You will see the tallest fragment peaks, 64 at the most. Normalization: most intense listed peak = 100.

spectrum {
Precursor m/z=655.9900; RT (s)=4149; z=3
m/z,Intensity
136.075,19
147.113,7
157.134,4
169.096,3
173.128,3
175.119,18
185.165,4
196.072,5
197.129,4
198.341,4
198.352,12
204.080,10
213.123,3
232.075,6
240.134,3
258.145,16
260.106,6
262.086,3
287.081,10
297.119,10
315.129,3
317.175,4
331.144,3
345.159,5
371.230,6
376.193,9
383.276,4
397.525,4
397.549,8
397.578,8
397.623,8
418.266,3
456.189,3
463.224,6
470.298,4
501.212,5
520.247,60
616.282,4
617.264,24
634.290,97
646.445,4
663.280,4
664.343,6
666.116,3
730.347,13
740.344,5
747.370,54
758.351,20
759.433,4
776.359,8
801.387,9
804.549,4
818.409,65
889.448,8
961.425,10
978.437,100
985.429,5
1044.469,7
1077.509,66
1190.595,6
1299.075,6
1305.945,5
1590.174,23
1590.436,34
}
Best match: GSC(+57.02)TISGLIVC(+57.02)ALNGSSNR (99%)
Modifications: carbamidomethylation on C3 and carbamidomethylation on C11
Precursor mass error: +3.7 ppm
Observed mass: 1964.948 Da
Residues whose order the peaks leave open: G1-G7, S17-N18
Fragment matches:
- 175.119: y1
- 376.193: y3
- 463.224: y4
- 520.247: y5
- 634.290: y6
- 747.370: y7
- 818.409: y8
- 978.437: y9
- 1077.509: y10
- 1190.595: y11
- 663.280: b7
- 776.359: b8
- 889.448: b9
- 616.282: y6-H2O
- 617.264: y6-NH3
- 730.347: y7-NH3
- 801.387: y8-NH3
- 287.081: b3-H2O
- 501.212: b5-H2O
- 758.351: b8-H2O
- 204.080: int. C(+57.02)A-CO
- 232.075: int. C(+57.02)A
- 240.134: int. ISG-H2O
- 258.145: int. ISG
- 260.106: int. VC(+57.02)
- 262.086: int. C(+57.02)T
- 331.144: int. VC(+57.02)A
- 345.159: int. C(+57.02)AL
- 371.230: int. ISGL

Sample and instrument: Species sampled: Schistosoma mansoni. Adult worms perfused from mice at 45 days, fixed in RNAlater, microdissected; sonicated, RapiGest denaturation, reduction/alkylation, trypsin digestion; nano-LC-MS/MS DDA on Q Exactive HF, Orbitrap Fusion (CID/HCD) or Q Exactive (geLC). Sample conditions: material: esophageal fragment; time: adult, 45 days after mouse infection. The digesting enzyme was trypsin.